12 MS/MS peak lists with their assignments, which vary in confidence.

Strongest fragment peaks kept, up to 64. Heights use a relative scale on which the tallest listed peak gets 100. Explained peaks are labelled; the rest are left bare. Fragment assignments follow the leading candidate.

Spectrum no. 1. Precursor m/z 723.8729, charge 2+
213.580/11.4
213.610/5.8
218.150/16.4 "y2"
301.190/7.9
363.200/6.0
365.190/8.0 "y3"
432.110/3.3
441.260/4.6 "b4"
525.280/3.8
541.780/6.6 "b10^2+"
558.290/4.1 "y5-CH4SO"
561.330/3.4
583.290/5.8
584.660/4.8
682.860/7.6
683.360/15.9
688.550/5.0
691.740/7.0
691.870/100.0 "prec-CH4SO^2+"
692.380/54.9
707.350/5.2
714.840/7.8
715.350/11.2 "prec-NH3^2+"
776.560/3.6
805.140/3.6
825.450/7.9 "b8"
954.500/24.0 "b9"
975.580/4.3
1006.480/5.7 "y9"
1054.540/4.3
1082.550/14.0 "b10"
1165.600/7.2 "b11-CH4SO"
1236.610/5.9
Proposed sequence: NGIRPSSLEQM[Oxidation]AK
ID confidence: moderate, 75%
Not ruled out: n/a

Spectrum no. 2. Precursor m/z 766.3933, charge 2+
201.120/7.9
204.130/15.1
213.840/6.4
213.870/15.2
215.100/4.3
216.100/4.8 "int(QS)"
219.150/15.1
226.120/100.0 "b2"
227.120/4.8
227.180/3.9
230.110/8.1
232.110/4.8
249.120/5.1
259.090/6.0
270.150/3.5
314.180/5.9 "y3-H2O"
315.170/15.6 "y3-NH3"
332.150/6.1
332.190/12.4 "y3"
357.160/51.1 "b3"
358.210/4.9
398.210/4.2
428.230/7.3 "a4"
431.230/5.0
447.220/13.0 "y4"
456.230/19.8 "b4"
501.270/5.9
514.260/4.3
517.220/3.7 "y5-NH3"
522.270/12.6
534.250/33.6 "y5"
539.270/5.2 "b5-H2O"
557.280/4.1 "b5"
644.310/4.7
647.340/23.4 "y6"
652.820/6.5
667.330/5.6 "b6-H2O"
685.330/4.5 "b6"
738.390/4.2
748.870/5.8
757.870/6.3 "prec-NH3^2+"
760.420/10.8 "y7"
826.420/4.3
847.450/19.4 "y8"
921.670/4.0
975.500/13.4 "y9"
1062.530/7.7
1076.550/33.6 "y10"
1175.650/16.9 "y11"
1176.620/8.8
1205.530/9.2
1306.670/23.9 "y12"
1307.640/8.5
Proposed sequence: PQMVTQSLLSDQGK
ID confidence: very high, 99%
Not ruled out: n/a
Monoisotopic mass: 1530.7712 Da; Taxon: Rattus norvegicus

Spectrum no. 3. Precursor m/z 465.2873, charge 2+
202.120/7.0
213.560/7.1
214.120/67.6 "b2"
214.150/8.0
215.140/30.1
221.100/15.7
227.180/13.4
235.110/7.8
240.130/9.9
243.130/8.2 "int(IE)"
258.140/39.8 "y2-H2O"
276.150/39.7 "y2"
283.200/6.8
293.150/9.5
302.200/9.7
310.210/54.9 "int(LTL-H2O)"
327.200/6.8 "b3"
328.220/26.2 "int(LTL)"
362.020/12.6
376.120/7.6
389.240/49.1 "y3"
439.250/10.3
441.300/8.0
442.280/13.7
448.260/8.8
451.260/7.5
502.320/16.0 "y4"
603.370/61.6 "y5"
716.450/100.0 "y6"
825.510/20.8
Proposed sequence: NVLTLIEK
ID confidence: very high, 99%
Not ruled out: n/a
Monoisotopic mass: 928.5593 Da; Taxon: Rattus norvegicus

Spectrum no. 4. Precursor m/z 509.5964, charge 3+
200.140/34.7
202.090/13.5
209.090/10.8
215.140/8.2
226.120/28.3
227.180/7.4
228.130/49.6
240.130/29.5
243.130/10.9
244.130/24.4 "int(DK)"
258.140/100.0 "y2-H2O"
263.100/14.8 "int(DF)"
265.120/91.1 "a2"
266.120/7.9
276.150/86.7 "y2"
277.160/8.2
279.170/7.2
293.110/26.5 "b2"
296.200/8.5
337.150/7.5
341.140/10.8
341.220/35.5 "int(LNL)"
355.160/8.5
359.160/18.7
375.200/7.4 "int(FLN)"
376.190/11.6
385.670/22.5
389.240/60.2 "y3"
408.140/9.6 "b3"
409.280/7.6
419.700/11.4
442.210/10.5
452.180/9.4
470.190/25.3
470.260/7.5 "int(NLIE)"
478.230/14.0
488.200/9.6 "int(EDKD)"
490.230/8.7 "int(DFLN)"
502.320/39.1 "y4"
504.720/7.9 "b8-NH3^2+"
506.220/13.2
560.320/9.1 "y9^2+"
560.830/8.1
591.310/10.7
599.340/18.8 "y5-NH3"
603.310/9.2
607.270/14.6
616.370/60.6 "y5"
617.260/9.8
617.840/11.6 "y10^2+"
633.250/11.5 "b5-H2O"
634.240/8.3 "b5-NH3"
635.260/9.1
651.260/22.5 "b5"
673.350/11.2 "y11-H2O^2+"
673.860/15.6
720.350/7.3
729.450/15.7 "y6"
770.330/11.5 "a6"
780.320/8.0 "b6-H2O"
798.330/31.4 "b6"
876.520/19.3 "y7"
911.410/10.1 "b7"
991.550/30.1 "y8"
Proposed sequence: YEDKDFLNLIEK
ID confidence: very high, 99%
Not ruled out: n/a
Monoisotopic mass: 1525.7664 Da; Taxon: Rattus norvegicus

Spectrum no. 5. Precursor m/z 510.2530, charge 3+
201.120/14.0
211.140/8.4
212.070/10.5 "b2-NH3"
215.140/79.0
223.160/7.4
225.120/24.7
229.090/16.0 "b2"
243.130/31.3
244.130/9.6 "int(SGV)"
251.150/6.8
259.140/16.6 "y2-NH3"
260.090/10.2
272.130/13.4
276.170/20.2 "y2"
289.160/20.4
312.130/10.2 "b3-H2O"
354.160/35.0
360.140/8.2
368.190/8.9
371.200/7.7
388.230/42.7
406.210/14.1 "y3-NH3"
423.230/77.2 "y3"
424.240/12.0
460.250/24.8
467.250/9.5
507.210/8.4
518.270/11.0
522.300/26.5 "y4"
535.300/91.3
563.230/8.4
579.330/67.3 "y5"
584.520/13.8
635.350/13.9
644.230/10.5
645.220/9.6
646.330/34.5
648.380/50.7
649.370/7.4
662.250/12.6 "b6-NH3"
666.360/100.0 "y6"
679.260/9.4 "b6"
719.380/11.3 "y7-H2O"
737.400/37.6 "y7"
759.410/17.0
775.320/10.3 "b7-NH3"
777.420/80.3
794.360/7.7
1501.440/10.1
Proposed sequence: NNTEYGLASGVFTR
ID confidence: very high, 99%
Not ruled out: n/a
Monoisotopic mass: 1527.7318 Da; Taxon: Rattus norvegicus

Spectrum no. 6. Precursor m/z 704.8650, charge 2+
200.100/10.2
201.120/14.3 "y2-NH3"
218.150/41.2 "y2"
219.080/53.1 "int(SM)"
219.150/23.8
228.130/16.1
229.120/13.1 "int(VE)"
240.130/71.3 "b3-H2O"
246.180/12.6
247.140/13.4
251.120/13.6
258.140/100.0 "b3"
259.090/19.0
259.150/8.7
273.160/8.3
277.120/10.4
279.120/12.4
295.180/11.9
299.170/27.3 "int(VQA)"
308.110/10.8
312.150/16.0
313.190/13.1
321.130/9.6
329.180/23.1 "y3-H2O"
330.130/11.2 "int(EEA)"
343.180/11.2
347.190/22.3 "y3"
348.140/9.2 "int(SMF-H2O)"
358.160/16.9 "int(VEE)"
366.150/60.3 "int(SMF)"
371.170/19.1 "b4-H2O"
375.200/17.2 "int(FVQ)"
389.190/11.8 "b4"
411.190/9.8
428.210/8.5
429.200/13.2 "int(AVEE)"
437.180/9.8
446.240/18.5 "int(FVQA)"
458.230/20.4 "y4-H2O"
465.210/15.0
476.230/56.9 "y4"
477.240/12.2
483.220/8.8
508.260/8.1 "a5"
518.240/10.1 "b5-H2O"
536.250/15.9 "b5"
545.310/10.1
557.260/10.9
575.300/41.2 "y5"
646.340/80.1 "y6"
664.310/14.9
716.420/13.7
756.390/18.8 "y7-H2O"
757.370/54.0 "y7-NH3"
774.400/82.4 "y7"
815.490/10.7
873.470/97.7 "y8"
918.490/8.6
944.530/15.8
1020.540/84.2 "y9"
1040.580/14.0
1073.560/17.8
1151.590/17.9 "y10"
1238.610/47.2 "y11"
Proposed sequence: AVSMFVQAVEEAK
ID confidence: high, 90%
Not ruled out: n/a
Monoisotopic mass: 1407.7068 Da; Taxon: Rattus norvegicus

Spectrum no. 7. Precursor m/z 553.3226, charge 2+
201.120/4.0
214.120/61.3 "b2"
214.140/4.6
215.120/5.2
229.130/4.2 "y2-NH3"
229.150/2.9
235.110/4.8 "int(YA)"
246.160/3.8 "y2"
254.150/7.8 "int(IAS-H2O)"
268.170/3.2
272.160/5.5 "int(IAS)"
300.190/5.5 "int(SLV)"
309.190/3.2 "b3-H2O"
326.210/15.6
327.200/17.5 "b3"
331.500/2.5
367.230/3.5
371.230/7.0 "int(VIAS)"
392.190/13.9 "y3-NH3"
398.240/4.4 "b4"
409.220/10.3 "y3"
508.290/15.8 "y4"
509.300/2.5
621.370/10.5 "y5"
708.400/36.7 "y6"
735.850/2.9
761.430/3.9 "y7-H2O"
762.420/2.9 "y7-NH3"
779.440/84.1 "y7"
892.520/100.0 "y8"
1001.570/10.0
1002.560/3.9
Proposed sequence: NVIASLVYAR
ID confidence: very high, 99%
Not ruled out: n/a
Monoisotopic mass: 1104.6291 Da; Taxon: Rattus norvegicus

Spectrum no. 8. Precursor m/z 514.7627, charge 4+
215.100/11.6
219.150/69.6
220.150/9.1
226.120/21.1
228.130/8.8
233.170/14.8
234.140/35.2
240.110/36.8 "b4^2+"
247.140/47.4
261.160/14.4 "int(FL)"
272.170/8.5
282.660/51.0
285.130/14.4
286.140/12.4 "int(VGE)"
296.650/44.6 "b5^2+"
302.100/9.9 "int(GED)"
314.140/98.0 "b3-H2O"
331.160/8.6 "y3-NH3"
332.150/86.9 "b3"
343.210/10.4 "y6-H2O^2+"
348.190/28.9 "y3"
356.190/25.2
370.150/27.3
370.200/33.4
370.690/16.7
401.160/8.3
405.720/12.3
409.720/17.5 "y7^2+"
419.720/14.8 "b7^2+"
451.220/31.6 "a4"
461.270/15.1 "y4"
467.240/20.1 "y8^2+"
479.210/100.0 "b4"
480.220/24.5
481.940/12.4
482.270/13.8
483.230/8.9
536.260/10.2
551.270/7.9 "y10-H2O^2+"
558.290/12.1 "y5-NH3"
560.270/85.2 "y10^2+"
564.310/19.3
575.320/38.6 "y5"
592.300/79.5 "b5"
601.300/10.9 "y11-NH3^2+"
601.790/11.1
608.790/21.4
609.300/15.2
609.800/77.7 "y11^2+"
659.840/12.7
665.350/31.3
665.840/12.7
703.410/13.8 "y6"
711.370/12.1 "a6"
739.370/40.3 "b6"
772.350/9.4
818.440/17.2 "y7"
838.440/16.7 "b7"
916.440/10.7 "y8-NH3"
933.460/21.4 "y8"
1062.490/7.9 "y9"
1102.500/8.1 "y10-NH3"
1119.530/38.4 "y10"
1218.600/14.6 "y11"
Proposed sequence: HGHFLFVVGEDDKNLNSK
ID confidence: very high, 99%
Not ruled out: n/a
Monoisotopic mass: 2055.0174 Da; Taxon: Rattus norvegicus

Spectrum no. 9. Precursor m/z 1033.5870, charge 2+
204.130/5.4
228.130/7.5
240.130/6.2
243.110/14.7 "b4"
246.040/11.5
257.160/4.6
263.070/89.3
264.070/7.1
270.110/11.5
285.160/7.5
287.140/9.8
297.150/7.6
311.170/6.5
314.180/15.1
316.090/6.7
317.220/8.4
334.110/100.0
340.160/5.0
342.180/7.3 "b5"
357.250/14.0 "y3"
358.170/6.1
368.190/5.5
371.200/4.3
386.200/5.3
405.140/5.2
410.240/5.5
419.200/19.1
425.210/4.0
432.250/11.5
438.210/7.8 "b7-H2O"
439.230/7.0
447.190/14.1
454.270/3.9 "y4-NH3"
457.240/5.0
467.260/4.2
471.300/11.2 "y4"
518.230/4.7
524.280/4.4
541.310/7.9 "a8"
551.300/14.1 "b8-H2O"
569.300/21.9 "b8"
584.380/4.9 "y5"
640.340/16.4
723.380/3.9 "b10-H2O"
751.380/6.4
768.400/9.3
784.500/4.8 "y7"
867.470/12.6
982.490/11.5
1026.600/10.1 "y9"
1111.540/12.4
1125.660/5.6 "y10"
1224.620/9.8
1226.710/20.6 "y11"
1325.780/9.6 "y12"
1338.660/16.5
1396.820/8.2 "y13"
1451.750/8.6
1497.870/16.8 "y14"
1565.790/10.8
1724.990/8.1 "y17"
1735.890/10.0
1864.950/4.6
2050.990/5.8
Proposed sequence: GGAGVGGITAVTVNQSLLNPLK
ID confidence: very high, 99%
Not ruled out: n/a
Monoisotopic mass: 2065.1532 Da; Taxon: Rattus norvegicus

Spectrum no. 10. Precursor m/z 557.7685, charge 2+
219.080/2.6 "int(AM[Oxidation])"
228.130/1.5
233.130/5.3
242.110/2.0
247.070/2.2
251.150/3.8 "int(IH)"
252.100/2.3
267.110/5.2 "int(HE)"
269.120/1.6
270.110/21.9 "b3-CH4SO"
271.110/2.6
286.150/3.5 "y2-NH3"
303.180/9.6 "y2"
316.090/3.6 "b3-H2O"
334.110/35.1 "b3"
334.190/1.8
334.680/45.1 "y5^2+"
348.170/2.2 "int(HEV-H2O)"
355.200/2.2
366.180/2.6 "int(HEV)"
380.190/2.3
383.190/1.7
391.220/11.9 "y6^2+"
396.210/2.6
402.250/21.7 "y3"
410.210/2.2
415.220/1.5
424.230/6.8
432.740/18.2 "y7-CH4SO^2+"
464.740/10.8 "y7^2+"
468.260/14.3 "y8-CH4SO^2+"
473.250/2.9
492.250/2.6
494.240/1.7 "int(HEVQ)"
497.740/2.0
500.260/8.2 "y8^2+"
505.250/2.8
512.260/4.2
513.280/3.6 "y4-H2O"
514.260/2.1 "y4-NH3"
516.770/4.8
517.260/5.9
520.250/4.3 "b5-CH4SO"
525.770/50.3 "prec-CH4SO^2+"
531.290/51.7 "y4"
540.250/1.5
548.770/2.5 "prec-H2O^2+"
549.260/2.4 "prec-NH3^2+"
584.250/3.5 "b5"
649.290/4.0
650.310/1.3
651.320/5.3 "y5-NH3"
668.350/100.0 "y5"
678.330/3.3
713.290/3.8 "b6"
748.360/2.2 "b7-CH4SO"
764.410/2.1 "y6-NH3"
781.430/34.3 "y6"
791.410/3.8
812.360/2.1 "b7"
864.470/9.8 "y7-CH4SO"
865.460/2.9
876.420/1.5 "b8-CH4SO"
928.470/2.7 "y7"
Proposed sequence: DAM[Oxidation]IHEVQR
ID confidence: very high, 99%
Not ruled out: n/a
Monoisotopic mass: 1113.5237 Da

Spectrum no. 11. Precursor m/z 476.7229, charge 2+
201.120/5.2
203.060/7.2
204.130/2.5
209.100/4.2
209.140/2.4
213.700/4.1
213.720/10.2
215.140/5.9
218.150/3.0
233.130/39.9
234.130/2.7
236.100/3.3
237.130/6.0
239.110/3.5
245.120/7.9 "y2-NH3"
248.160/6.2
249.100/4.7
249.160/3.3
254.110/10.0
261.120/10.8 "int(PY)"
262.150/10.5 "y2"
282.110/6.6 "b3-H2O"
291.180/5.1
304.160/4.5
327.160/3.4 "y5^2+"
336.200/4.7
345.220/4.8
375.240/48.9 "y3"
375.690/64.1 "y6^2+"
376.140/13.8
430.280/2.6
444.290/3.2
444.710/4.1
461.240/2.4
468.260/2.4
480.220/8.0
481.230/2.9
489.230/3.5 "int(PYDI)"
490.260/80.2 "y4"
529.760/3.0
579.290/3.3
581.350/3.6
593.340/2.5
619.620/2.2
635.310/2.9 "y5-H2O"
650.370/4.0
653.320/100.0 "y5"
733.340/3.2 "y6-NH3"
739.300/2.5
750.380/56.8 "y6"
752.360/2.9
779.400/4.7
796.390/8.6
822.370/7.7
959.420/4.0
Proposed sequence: DSPYDISR
ID confidence: very high, 99%
Not ruled out: n/a
Monoisotopic mass: 951.4298 Da; Taxon: Rattus norvegicus

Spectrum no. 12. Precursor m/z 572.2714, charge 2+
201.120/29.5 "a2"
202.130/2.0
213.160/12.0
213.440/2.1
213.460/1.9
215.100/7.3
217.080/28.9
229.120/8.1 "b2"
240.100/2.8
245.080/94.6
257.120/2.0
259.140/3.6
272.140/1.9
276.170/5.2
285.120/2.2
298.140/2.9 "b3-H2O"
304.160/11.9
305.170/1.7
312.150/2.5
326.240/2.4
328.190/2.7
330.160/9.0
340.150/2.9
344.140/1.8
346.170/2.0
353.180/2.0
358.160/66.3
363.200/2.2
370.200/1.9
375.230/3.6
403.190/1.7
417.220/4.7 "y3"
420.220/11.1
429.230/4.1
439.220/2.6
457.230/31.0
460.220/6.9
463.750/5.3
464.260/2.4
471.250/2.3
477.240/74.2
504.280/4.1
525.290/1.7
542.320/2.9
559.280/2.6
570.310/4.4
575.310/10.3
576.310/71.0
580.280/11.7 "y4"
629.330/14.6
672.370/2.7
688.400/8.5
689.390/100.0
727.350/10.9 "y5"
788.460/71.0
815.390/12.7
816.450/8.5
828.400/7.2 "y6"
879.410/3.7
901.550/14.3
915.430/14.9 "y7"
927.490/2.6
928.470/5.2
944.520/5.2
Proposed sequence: DLSTFYQNR
ID confidence: low, 55%
Not ruled out: n/a

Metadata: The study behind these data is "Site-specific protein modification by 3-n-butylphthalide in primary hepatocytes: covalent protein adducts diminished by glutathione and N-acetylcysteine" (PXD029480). The sample was obtained from Rattus norvegicus. The proteins had been digested by trypsin. Instrument | Q Exactive HF-X.